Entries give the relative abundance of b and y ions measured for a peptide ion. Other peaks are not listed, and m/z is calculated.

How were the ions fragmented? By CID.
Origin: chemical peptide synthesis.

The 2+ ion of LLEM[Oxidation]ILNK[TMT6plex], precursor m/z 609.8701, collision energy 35
227.175	7	b2
356.218	4	b3
358.747	2	y4^2
376.276	60	y1
432.265	7	y5^2
490.319	100	y2
496.786	18	y6^2
503.253	22	b4
553.328	16	y7^2
603.403	60	y3
616.337	11	b5
716.487	29	y4
729.422	38	b6
843.464	13	b7
863.522	16	y5
992.565	4	y6

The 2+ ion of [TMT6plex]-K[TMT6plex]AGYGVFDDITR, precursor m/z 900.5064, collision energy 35
276.167	2	y2
389.251	59	y3
504.278	100	y4
517.824	13	b6^2
587.428	48	b1
591.358	3	b7^2
619.305	6	y5
648.871	16	b8^2
658.465	19	b2
706.385	48	b9^2
715.487	10	b3
762.927	6	b10^2
766.373	10	y6
813.451	17	b11^2
865.441	4	y7
878.550	22	b4
922.463	14	y8
935.571	13	b5
1034.640	17	b6
1085.526	6	y9
1142.548	25	y10
1181.708	9	b7
1213.585	39	y11
1296.735	96	b8
1411.762	65	b9
1524.846	4	b10
1625.894	13	b11

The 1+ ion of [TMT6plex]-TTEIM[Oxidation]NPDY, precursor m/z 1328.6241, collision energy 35
432.266	6	b2
561.308	48	b3
674.392	57	b4
821.428	32	b5
935.471	81	b6
998.414	2	y8
1032.523	9	b7
1147.550	100	b8

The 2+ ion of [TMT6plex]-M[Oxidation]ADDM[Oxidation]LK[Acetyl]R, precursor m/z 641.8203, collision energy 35
345.224	2	y2
377.206	9	b1
448.243	4	b2
458.309	2	y3
554.764	3	b7^2
563.270	82	b3
605.344	94	y4
678.297	80	b4
720.371	100	y5
825.332	4	b5
835.398	9	y6
906.435	16	y7
938.416	10	b6
1108.522	15	b7

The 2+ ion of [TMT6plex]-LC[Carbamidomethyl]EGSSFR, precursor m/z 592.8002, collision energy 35
175.119	10	y1
322.187	7	y2
343.254	26	b1
409.219	8	y3
496.251	8	y4
503.285	24	b2
553.273	100	y5
632.328	73	b3
682.315	20	y6
689.349	24	b4
776.381	37	b5
842.346	69	y7
863.413	57	b6
1010.481	34	b7

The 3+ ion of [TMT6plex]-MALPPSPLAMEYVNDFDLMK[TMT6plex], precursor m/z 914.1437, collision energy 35
361.211	4	b1
376.276	37	y1
432.248	14	b2
507.316	22	y2
545.332	100	b3
620.400	12	y3
687.352	2	y9^2
735.427	13	y4
751.874	1	y10^2
817.394	2	y11^2
826.469	11	b6
852.912	1	y12^2
882.496	13	y5
957.981	2	y14^2
997.523	9	y6
1036.606	4	b8
1098.550	6	y17^2
1107.643	6	b9
1111.566	22	y7
1155.092	1	y18^2
1210.634	7	y8
1238.684	4	b10
1367.726	5	b11
1373.697	3	y9
1502.740	1	y10
1530.790	2	b12
1629.858	3	b13